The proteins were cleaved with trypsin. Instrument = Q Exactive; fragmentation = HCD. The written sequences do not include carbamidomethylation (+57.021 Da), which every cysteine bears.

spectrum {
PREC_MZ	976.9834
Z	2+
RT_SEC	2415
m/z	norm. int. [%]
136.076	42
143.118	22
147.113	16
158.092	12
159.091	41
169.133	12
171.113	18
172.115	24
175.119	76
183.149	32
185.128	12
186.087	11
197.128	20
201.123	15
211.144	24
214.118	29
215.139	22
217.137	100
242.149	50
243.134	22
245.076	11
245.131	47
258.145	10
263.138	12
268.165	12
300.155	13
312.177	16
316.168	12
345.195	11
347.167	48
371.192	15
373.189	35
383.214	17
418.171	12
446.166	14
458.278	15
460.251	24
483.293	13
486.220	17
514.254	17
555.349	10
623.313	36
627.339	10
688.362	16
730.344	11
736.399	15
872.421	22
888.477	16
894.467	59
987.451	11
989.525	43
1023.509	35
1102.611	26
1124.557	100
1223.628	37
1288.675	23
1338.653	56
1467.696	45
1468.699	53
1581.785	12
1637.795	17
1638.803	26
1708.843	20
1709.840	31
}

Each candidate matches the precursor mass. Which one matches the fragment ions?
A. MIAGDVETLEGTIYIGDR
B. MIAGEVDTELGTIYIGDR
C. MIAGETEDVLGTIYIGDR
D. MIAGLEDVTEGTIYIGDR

D; MIAGLEDVTEGTIYIGDR. Ion types: b and y; matched: 12 for A, 11 for B, 11 for C and 17 for D.

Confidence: 0.99
Peaks accounted for: 136.076 is imm Y | 143.118 is int(GL-CO) | 158.092 is y1-NH3+ | 171.113 is int(GL) | 175.119 is y1+ | 185.128 is int(IA) | 197.128 is int(TI-H2O) | 201.123 is int(VT) | 215.139 is int(TI) | 217.137 is a2+ | 242.149 is int(IAG) | 243.134 is int(LE) | 245.076 is int(ED) | 245.131 is b2+ | 300.155 is int(GLE) | 316.168 is b3+ | 345.195 is a4+ | 347.167 is y3+ | 371.192 is int(AGLE) | 373.189 is b4+ | 460.251 is y4+ | 623.313 is y5+ | 730.344 is b7+ | 736.399 is y6+ | 894.467 is y8+ | 1023.509 is y9+ | 1124.557 is y10+ | 1223.628 is y11+ | 1338.653 is y12+ | 1467.696 is y13+ | 1468.699 is y13+ iso1 | 1637.795 is y15+ | 1638.803 is y15+ iso1 | 1708.843 is y16+ | 1709.840 is y16+ iso1